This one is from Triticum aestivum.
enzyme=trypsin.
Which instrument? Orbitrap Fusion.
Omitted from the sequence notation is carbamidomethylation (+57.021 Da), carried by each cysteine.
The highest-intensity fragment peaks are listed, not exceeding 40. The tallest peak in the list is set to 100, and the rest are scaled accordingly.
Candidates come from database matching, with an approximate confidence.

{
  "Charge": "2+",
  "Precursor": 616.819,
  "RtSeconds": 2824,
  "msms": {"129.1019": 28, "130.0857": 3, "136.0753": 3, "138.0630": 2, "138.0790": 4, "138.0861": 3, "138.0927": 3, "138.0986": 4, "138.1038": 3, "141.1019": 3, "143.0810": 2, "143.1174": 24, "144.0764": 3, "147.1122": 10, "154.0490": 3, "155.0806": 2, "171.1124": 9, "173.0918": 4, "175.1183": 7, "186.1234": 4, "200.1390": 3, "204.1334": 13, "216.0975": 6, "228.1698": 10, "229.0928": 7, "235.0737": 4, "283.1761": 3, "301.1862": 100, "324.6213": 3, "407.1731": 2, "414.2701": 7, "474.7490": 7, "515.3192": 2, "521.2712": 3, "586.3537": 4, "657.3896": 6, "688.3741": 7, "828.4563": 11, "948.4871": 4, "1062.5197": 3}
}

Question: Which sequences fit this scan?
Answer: GISM[+15.9949]GNAATIPGK (almost certain)

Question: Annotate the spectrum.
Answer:
y1-H2O 129.1019
y1-NH3 130.0857
internal AA 143.0810
a2 143.1174
y1 147.1122
internal PG 155.0806
b2 171.1124
internal AT 173.0918
y2-H2O 186.1234
y2 204.1334
internal SM[+15.9949] 235.0737
y3-H2O 283.1761
y3 301.1862
y4 414.2701
y5 515.3192
y6 586.3537
y7 657.3896
y9 828.4563
y11 1062.5197

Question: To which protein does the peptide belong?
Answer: Non-specific lipid-transfer protein (ltp9.3d, Q2PCB9), residues 86 to 98 (not unique: other genes encoding it, 1).